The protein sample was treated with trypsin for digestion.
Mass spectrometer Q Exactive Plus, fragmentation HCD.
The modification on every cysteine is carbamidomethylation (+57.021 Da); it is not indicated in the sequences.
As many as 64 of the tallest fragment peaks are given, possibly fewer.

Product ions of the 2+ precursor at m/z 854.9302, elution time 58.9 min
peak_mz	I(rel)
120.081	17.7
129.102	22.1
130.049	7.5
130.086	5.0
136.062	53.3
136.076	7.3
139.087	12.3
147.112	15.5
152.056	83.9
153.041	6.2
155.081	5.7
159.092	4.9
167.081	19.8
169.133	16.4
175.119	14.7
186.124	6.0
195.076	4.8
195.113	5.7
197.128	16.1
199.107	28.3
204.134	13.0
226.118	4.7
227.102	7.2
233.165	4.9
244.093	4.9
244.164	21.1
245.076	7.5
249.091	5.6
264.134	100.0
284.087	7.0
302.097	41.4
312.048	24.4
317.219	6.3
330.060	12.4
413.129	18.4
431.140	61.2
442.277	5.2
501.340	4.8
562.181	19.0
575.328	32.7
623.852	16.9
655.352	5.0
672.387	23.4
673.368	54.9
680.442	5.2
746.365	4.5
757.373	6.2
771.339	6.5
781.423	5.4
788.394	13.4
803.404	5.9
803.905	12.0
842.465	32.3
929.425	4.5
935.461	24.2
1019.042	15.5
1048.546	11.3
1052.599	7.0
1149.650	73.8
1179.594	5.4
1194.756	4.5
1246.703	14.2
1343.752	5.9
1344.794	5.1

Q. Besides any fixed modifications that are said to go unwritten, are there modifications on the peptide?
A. Reportable modification: yes; phosphorylation on S3.

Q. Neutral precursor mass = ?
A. The neutral mass is 1707.846 Da, from (m/z − 1.00728) × 2.

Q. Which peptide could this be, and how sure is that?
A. TPS[+79.9663]PPPPIPEDIALGK 85% or T[+79.9663]PSPPPPIPEDIALGK 15%

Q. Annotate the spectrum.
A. 129.102: y(1)-H2O, 130.086: y(1)-NH3, 147.112: y(1), 186.124: y(2)-H2O, 199.107: b(2), 204.134: y(2), 317.219: y(3), 501.340: y(5), 575.328: y(11)++, 623.852: y(12)++, 672.387: y(13)++, 842.465: y(8), 1052.599: y(10), 1149.650: y(11), 1246.703: y(12), 1343.752: y(13)